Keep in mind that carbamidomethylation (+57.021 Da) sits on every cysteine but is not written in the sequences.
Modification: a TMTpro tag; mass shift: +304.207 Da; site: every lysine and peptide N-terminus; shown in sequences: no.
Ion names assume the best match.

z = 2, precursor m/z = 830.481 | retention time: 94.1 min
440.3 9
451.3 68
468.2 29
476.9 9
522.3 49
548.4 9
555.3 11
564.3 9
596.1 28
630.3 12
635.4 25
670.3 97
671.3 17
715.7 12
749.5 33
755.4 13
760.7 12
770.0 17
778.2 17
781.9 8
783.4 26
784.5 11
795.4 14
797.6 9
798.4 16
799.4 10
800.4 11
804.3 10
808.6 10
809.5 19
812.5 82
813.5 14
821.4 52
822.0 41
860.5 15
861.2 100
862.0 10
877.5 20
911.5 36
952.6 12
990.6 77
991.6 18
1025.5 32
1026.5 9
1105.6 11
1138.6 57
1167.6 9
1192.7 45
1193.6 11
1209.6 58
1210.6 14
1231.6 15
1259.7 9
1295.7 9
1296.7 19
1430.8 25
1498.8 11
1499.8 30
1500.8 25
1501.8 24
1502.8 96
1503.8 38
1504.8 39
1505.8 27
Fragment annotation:
y1 +K 451.3
y2 +A 522.3
y3 +L 635.4
y4 +N 749.5
y5 +Q 877.5
y6 +L 990.6
y7 +D 1105.6
y8 +S 1192.7
b1 +Y 468.2
b2 +S 555.3
b3 +D 670.3
b4 +L 783.4
b5 +Q 911.5
b6 +N 1025.5
b7 +L 1138.6
b8 +A 1209.6
y5-NH3 860.5
a1 440.3
a4 755.4
precursor-H2O^2 821.4
b3+i 671.3
b4+i 784.5
y6+i 991.6
b6+i 1026.5
y8+i 1193.6
b8+i 1210.6
Leading candidate: YSDLQNLAK (99%)
PTMs: only the fixed ones
Calculated monoisotopic mass: 1658.9489 Da
Matched intensity: 49%
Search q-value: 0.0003
Protein's organism: Homo sapiens
Neutral mass: 1658.947 Da
Order not fixed by the main ion series: none

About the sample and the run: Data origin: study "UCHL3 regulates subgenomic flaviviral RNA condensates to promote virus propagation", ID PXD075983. Taxon: Homo sapiens. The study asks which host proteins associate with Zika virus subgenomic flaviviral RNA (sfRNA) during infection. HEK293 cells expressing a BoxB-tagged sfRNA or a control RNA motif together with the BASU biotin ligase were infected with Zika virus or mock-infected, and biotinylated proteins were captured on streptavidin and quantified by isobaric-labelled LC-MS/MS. Sample details: strain: HEK293; material: streptavidin pulldown of cell lysate; extract: biotinylated proteins (BASU proximity labelling, streptavidin enrichment); mixed conditions: ZIKV sfRNA-BoxB or control RNA motif, Zika virus or mock infection. The proteins had been digested by trypsin. Spectra were acquired by CID fragmentation; the instrument was Q Exactive HF. Fragment tolerance: 0.5 m/z.